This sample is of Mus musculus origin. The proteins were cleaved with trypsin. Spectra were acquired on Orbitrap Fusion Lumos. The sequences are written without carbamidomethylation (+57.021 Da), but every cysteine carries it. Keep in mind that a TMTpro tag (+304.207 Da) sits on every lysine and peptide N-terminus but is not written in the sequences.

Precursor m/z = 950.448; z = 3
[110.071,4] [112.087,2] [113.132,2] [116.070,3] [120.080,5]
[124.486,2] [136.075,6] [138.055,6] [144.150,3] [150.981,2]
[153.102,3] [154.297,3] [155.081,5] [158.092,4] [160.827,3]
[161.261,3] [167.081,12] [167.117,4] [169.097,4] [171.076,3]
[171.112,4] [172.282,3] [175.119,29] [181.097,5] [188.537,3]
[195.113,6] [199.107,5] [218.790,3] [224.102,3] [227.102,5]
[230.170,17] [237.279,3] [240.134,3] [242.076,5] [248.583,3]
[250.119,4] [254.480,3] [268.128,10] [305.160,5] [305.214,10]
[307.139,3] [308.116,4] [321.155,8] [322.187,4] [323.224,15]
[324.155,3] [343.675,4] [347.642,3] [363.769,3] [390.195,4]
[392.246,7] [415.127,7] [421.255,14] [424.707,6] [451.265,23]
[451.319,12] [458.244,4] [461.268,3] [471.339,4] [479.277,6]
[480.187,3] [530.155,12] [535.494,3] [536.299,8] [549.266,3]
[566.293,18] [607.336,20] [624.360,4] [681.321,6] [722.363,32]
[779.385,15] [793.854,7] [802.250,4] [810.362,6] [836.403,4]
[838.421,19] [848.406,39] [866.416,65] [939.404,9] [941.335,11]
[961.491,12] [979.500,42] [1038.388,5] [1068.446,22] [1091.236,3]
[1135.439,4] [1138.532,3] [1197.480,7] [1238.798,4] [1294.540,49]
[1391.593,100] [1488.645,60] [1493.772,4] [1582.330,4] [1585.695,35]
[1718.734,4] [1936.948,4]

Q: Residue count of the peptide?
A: A total of 24 residues.

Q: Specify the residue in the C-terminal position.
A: R = arginine.

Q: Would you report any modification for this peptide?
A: No modifications to list.

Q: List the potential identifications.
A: SSGADGSLPSTPPPPEEEEDDLYR
Confidence: 99%

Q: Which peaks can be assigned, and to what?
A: y(1) at 175.119, y(3) at 451.265, y(4) at 566.293, y(5) at 681.321, y(6) at 810.362, y(7) at 939.404, y(8) at 1068.446, y(9) at 1197.480, y(10) at 1294.540, y(11) at 1391.593, y(12) at 1488.645, y(13) at 1585.695, b(1) at 392.246, b(2) at 479.277, b(3) at 536.299, b(4) at 607.336, b(5) at 722.363, b(6) at 779.385, b(7) at 866.416, b(8) at 979.500, y(1)-NH3 at 158.092, y(2)-NH3 at 321.155, y(4)-NH3 at 549.266, b(2)-H2O at 461.268, b(7)-H2O at 848.406, b(8)-H2O at 961.491, a(7) at 838.421, internal PP-CO at 167.117, internal TP-CO at 171.112, internal TP-H2O at 181.097, internal PP at 195.113, internal TP at 199.107, internal PE at 227.102, internal PPE at 324.155, Imm-R-NH3 at 112.087, Imm-Y at 136.075, intact tag at 305.214

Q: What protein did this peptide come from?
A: Induced myeloid leukemia cell differentiation protein Mcl-1 homolog (Mcl1, P97287), residues 134 to 157.